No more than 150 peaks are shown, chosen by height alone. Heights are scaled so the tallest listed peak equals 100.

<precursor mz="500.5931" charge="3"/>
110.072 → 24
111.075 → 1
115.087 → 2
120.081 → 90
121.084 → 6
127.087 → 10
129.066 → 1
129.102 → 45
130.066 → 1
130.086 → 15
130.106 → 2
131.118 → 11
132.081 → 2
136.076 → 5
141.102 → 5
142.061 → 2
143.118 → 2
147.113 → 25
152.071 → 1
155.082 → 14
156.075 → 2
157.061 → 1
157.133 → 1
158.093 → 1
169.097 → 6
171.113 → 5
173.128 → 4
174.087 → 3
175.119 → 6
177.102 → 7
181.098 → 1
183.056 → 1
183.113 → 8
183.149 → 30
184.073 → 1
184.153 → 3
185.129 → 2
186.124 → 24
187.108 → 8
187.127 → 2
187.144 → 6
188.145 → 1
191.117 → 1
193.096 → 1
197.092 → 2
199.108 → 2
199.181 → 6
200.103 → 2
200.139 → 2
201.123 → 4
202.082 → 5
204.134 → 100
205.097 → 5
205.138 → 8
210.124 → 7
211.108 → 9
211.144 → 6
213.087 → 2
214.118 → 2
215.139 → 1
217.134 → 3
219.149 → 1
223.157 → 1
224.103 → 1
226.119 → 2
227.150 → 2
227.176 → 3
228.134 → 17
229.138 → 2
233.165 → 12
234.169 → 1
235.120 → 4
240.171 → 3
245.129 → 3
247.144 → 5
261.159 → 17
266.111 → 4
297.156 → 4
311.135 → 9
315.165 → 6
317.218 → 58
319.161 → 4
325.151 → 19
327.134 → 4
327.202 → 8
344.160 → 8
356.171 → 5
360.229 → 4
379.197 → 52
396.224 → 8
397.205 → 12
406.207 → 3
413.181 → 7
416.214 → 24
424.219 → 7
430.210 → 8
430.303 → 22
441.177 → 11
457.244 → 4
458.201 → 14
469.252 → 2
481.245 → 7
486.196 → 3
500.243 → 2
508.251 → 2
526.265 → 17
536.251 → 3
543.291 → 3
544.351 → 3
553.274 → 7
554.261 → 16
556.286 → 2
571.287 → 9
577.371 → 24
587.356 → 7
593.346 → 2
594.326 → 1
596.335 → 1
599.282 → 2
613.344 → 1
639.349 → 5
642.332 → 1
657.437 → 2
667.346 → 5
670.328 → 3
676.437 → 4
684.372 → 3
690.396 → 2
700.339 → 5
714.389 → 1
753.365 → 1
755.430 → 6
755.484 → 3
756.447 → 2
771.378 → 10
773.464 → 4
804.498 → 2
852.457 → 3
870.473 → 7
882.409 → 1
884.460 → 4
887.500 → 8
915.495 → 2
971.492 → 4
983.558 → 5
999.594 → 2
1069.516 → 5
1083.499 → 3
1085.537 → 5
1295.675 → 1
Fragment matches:
ion	m/z
y_1 +K	147.113
y_2 +G	204.134
y_3 +D	319.161
y_4 +P	416.214
y_5 +H	553.274
y_6 +F	700.339
y_7 +A	771.378
y_8 +L	884.460
y_9 +S	971.492
y_10 +N	1085.537
y_12 +PI	1295.675
b_2 +FG	205.097
y_1-H2O	129.102
y_1-NH3	130.086
y_2-H2O	186.124
y_2-NH3	187.108
y_5-NH3	536.251
y_7-H2O	753.365
b_6-NH3	599.282
a_2	177.102
INS-H2O internal	297.156
INS internal	315.165
AFH internal	356.171
LAFH internal	469.252
Imm-H	110.072
Imm-F	120.081
Imm-H M+1	111.075
Imm-F M+1	121.084
y_1-H2O M+1	130.106
y_2-H2O M+1	187.127
y_2 M+1	205.138
Best match: FGPINSLAFHPDGK (firm)
Calculated monoisotopic mass: 1498.7569 Da
Error: +0.4 ppm
Explained intensity: 39%
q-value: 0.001
Precursor neutral mass: 1498.757 Da

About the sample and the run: Species in the dataset: Spodoptera frugiperda and Trichoplusia ni. Experimental condition: strain: Sf21; material: cells; extract: tryptic peptides, high pH reversed-phase prefractionated; method: MaxQuant Andromeda peak list, HCD FTMS. The proteins had been digested by trypsin. Peaks come from MaxQuant's processed lists, in which most multiply charged fragments are given as 1+.